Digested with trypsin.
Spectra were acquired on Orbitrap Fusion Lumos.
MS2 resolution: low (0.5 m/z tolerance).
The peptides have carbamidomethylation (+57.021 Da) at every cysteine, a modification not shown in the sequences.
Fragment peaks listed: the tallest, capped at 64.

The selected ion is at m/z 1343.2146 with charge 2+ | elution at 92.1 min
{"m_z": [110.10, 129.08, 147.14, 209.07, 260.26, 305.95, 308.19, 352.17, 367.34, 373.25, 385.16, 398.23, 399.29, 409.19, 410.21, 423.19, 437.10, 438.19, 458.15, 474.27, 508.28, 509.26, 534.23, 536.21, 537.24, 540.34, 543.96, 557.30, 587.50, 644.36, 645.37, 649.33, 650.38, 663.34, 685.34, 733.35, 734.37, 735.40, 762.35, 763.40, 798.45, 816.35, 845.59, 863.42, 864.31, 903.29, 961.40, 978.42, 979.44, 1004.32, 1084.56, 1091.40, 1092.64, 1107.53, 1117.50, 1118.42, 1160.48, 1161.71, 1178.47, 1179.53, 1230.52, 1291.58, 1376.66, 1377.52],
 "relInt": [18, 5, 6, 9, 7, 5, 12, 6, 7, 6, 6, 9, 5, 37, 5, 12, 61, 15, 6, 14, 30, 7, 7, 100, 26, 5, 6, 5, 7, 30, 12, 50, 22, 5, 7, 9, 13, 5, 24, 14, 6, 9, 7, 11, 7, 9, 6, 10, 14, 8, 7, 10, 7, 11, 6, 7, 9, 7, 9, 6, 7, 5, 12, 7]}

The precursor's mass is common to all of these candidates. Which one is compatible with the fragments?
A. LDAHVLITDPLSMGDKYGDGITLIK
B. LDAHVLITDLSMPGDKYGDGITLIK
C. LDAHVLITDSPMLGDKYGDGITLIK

B; LDAHVLITDLSMPGDKYGDGITLIK. The b and y ion matches total 15 for A, 18 for B and 15 for C.

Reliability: almost certain, 99%
Marked peaks: {"imm(H)": 110.10, "y1-18": 129.08, "y1": 147.14, "y2": 260.26, "y3": 373.25, "a4": 409.19, "b4": 437.10, "b4 13C": 438.19, "y4": 474.27, "a5": 508.28, "b5": 536.21, "b5 13C": 537.24, "y5": 587.50, "y6": 644.36, "y6 13C": 645.37, "b6": 649.33, "b6 13C": 650.38, "a7": 734.37, "b7": 762.35, "b7 13C": 763.40, "y8-18": 798.45, "y8": 816.35, "b8": 863.42, "b8 13C": 864.31, "b9": 978.42, "y9": 979.44, "b10": 1091.40, "y10": 1107.53, "b11-18": 1160.48, "b11": 1178.47, "b11 13C": 1179.53, "b12-18": 1291.58, "y13": 1376.66, "y13 13C": 1377.52}